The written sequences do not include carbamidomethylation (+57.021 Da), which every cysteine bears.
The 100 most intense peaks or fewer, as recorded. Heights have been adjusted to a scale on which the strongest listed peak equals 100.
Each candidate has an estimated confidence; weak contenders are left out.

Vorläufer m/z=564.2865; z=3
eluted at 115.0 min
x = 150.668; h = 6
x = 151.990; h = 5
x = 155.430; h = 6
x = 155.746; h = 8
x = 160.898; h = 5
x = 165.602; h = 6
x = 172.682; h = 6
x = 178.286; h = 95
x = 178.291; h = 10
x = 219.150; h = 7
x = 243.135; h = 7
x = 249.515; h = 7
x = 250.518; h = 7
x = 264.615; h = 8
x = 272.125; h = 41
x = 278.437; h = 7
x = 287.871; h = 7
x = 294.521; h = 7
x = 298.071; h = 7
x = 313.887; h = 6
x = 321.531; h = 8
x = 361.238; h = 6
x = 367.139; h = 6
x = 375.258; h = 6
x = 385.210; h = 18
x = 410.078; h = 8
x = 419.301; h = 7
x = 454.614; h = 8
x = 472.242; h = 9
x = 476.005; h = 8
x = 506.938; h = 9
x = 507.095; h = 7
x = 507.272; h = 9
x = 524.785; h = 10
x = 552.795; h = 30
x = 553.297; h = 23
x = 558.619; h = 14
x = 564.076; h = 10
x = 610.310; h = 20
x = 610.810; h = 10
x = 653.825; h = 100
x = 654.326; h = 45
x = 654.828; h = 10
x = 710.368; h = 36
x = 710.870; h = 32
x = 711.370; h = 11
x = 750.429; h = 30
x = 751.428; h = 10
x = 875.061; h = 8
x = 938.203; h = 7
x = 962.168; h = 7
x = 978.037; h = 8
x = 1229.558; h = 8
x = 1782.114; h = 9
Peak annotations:
750.429 → y6
552.795 → y10++
610.310 → y11++ +D
653.825 → y12++ +S
710.368 → y13++ +I
506.938 → y14+++ +V
272.125 → b3 +GDV
385.210 → b4 +I
472.242 → b5 +S
507.272 → y14+++ M+1
553.297 → y10++ M+1
610.810 → y11++ M+1
654.326 → y12++ M+1
654.828 → y12++ M+2
710.870 → y13++ M+1
711.370 → y13++ M+2
751.428 → y6 M+1
Candidate peptides:
1) GDVISDGPEAPHDILR, probability 0.90
Monoisotopic mass: 1689.8322 Da
Intensity explained: 55%
Backbone bonds with an ion: 6 of 15
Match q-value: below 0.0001
Source protein: DNA-directed RNA polymerase subunit beta' (rpoC, P0A8T8)
Protein's organism: Escherichia coli
Precursor neutral mass: 1689.838 Da
Stretches of unproven order: G1-D2, G7-A10, P11-R16

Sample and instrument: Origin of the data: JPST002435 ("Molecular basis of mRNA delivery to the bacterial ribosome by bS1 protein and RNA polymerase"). Organism(s): Escherichia coli. The sample: fraction: peptide SEC fraction 10. Digestion: trypsin. Instrument: Orbitrap Fusion Lumos; fragmentation: HCD.